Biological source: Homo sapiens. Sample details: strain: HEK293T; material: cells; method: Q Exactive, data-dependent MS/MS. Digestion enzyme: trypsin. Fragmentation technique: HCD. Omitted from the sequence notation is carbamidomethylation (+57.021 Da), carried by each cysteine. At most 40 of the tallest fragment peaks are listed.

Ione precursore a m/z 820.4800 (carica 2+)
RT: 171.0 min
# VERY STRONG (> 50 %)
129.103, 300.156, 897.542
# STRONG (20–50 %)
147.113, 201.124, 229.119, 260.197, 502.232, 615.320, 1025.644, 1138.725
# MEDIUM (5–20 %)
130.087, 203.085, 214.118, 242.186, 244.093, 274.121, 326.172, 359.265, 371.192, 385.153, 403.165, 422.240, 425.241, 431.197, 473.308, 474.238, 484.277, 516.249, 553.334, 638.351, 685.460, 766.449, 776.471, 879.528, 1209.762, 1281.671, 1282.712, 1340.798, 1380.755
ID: VEAMALKPDLVNVIK, 0.99
Calculated mass: 1638.9379 Da | Mass error: +4.6 ppm | Protein match: DNA polymerase alpha catalytic subunit (POLA1, P09884) | Protein positions: 516-530 | Organism: Homo sapiens | Observed mass: 1638.945 Da | Residues whose order the peaks leave open: V1-E2, P8-D9, L10-V11
Marked peaks: {"y1 +K": 147.113, "y2 +I": 260.197, "y3 +V": 359.265, "y4 +N": 473.308, "y6 +LV": 685.460, "y8 +PD": 897.542, "y9 +K": 1025.644, "y10 +L": 1138.725, "y11 +A": 1209.762, "y12 +M": 1340.798, "b2 +VE": 229.119, "b3 +A": 300.156, "b4 +M": 431.197, "b5 +A": 502.232, "b6 +L": 615.320, "b13": 1380.755, "y1-H2O": 129.103, "y1-NH3": 130.087, "y2-H2O": 242.186, "y8-H2O": 879.528, "a2": 201.124, "a5": 474.238, "int AM": 203.085, "int VN": 214.118, "int AMA": 274.121, "int PDL": 326.172, "int EAMA": 403.165, "int PDLV": 425.241, "int PDLVNV": 638.351}